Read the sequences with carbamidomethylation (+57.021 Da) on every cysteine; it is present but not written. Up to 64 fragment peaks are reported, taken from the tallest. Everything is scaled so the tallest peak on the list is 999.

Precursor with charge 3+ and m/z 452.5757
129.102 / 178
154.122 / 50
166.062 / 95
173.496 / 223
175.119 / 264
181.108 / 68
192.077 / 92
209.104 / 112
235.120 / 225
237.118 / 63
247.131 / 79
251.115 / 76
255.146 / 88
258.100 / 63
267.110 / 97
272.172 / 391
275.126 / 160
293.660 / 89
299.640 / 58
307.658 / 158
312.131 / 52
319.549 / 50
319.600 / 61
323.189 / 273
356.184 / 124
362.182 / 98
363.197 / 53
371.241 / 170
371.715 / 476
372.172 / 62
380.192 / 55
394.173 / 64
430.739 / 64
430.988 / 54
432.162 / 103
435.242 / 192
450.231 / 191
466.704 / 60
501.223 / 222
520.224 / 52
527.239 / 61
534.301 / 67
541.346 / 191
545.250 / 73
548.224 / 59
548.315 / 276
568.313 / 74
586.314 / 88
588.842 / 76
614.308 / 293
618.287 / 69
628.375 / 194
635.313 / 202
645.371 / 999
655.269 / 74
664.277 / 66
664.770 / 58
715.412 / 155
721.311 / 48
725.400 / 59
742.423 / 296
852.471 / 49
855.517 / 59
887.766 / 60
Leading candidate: PHHELPPGSTKR (prob. 0.99)
Modified residues: none | Elemental formula: C59H94N20O17 | Protein match: Cellular tumor antigen p53 (TP53, P04637) | Species: Homo sapiens | Neutral mass: 1354.705 Da | Residues whose order the peaks leave open: P1-H2, H3-E4, G8-K11
Ion assignments: 175.119 y1; 548.315 y5; 645.371 y6; 323.189 y6^2; 742.423 y7; 371.715 y7^2; 235.120 b2; 501.223 b4; 251.115 b4^2; 614.308 b5; 307.658 b5^2; 356.184 b6^2; 725.400 y7-NH3; 586.314 a5; 247.131 internal HH-CO; 267.110 internal HE; 275.126 internal HH; 362.182 internal HEL-H2O; 380.192 internal HEL; 568.313 internal PPGSTK

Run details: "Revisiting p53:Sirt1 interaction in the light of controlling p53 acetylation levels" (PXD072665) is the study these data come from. Taxon: Homo sapiens. Experimental condition: material: recombinant acetylated p53 with Sirt1; genotype: p53 wild type (tetrameric), acetylated by p300; treatment: Sirt1 deacetylation with NAD+; time: 0 min after Sirt1 addition; extract: ArgC digest. The peptide ions were fragmented by HCD.